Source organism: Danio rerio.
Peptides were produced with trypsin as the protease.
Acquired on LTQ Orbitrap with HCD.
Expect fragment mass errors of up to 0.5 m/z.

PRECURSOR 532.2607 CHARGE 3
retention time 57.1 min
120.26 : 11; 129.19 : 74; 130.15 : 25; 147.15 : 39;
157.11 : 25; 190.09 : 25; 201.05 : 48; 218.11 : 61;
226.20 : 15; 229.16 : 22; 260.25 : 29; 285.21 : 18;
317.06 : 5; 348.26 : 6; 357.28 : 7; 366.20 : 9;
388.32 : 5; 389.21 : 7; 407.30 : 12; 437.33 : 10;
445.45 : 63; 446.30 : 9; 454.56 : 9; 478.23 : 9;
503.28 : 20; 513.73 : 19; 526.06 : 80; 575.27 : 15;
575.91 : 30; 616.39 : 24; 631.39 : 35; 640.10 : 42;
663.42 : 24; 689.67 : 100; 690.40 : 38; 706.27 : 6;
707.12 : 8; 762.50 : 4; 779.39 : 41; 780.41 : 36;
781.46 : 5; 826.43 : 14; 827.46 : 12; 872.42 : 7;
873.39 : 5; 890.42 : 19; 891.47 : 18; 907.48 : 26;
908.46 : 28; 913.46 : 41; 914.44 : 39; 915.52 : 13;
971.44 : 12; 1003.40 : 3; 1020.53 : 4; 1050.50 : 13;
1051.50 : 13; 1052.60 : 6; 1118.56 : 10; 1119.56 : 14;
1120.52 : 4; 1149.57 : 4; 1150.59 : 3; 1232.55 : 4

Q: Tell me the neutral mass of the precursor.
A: 1593.760 Da, which is the difference m/z − 1.00728 multiplied by 3.

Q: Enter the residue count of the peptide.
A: 14 residues long.

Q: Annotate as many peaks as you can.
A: 147.15 (y1 +K), 260.25 (y2 +I), 407.30 (y3 +F), 478.23 (y4 +A), 663.42 (y6 +NA), 826.43 (y7 +Y), 913.46 (y8 +S), 1050.50 (y9 +H), 526.06 (y9 2+), 1149.57 (y10 +V), 575.27 (y10 2+), 640.10 (y11 2+ +E), 689.67 (y12 2+ +V), 218.11 (b2 +GC(+57.02)), 317.06 (b3 +V), 129.19 (y1-H2O), 389.21 (y3-H2O), 190.09 (a2), 120.26 (imm(F)), 1150.59 (y10 isotope)

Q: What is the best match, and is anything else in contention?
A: GC(+57.02)VEVHSYNAAFIK
Confidence: 99%

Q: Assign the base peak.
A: The peak at m/z 689.67 is the ion y12 2+, which here means the last 12 residues (VEVHSYNAAFIK), charge 2+.